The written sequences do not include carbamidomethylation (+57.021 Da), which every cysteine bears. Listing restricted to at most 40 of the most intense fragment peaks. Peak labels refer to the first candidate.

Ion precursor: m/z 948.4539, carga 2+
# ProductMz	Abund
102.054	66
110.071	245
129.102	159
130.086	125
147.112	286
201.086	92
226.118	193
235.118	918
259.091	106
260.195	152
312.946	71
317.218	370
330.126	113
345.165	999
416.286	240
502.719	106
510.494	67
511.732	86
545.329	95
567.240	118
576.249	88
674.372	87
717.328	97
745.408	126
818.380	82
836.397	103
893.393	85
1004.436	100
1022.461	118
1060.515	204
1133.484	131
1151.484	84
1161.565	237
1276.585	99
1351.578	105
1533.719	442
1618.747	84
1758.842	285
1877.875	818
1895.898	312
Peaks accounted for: 102.054 (immonium E), 110.071 (immonium H), 129.102 (y_1-H2O), 130.086 (y_1-NH3), 147.112 (y_1), 201.086 (internal-EA), 226.118 (internal-PQ), 235.118 (b_2), 259.091 (internal-EE), 260.195 (y_2), 317.218 (y_3), 345.165 (b_3-H2O), 416.286 (y_4), 502.719 (b_10-H2O^2), 511.732 (b_10^2), 545.329 (y_5), 567.240 (b_11-H2O^2), 576.249 (b_11^2), 674.372 (y_6), 717.328 (b_7-H2O), 745.408 (y_7), 818.380 (b_8-H2O), 836.397 (b_8), 1004.436 (b_10-H2O), 1022.461 (b_10), 1060.515 (y_10), 1133.484 (b_11-H2O), 1151.484 (b_11), 1161.565 (y_11), 1276.585 (y_12), 1351.578 (b_13), 1533.719 (y_15), 1758.842 (y_17), 1895.898 (precursor)
ID: HPQGSLDTGEEAEEVGLK
Est. probability: 0.99
Modifications: none | Chemical formula: C79H126N22O32 | Precursor mass error: +1.3 ppm | Backbone bonds with an ion: 14 of 17 | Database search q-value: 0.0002 | Neutral mass: 1894.893 Da | Order not fixed by the main ion series: G4-L6, G9-E10

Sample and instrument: Digestion was done with trypsin. The data come from Orbitrap Fusion Lumos.